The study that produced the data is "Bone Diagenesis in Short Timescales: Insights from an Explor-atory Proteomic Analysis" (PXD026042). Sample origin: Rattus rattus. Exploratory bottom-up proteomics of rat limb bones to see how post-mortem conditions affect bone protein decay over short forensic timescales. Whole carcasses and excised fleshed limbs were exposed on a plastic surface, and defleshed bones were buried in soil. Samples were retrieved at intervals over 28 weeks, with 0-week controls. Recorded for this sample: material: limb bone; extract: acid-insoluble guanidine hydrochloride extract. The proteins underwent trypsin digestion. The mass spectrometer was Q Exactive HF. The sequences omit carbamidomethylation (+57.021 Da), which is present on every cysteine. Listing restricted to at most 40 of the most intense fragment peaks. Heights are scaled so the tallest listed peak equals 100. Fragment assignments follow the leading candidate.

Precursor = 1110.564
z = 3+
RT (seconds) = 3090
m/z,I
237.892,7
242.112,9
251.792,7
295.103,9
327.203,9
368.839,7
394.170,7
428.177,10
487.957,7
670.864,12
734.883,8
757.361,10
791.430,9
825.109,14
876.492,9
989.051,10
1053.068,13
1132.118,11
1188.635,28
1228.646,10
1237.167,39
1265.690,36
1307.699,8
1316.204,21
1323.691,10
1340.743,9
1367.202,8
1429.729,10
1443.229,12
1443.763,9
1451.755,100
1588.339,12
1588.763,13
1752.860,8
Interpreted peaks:
| m/z | ion |
|---|---|
| 1340.743 | y13 |
| 670.864 | y13^2 |
| 734.883 | y15^2 +GA |
| 791.430 | y16^2 +L |
| 876.492 | y18^2 +GL |
| 989.051 | y20^2 +PQ |
| 1053.068 | y22^2 +AG |
| 1132.118 | y24^2 +GT |
| 1188.635 | y25^2 +P[+15.9949] |
| 1237.167 | y26^2 +P |
| 1265.690 | y27^2 +G |
| 1316.204 | y28^2 +T |
| 1451.755 | y31^2 +P[+15.9949]GT |
| 242.112 | b3 +GPS |
| 428.177 | b5 +GE |
| 757.361 | y7-NH3 |
| 1323.691 | y13-NH3 |
| 1228.646 | y26-NH3^2 |
| 1307.699 | y28-NH3^2 |
| 1443.229 | y31-NH3^2 |
Proposed sequence: GPSGEP[+15.9949]GTTGPP[+15.9949]GTAGPQGLLGAP[+15.9949]GILGLP[+15.9949]GSRGER, probability 0.40